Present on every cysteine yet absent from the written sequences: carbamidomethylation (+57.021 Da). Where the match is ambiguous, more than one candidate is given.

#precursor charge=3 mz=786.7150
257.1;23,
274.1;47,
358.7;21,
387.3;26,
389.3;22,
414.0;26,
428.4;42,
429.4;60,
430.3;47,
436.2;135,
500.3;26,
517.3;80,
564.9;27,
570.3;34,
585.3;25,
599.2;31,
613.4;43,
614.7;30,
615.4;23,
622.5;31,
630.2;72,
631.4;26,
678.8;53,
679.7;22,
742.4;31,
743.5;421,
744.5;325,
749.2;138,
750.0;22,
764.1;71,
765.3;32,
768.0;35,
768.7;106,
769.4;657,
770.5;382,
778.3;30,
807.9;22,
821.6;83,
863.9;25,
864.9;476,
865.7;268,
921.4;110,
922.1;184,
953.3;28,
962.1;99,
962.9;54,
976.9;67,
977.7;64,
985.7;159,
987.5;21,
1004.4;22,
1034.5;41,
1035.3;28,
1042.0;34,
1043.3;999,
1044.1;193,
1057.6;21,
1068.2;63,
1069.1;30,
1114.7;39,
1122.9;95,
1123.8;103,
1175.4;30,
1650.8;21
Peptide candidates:
* ICDQISDAVLDAHLQQDPDAK(+6.02), almost certain, 99%
Monoisotopic mass: 2357.1265 Da
Precursor mass error: -1.4 ppm
Taxon: Mus musculus
Precursor neutral mass: 2357.123 Da
Order not shown by the fragments: A8-V9, H13-D17, P18-D19, A20-K21
Peak labels:
274.1	b2
389.3	b3
436.2	y4
517.3	b4
564.9	y10^2
622.5	y11^2
630.2	b5
678.8	y12^2
749.2	y20^3
764.1	y14^2
821.6	y15^2
864.9	y16^2
921.4	y17^2
962.1	b17^2
985.7	y18^2
1043.3	y19^2
1057.6	y9
1068.2	b19^2
1122.9	y20^2

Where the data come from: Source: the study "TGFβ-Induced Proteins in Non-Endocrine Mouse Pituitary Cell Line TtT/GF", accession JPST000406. Species: Mus musculus. Sample conditions: strain: TtT/GF; material: cultured cells; silac mix: vehicle (light) and SB431542 TGFβ receptor I inhibitor (heavy); fraction: fraction 1. Protein digestion was performed with trypsin. Run on LTQ Orbitrap. Fragment masses are of low resolution, good to about 0.5 m/z.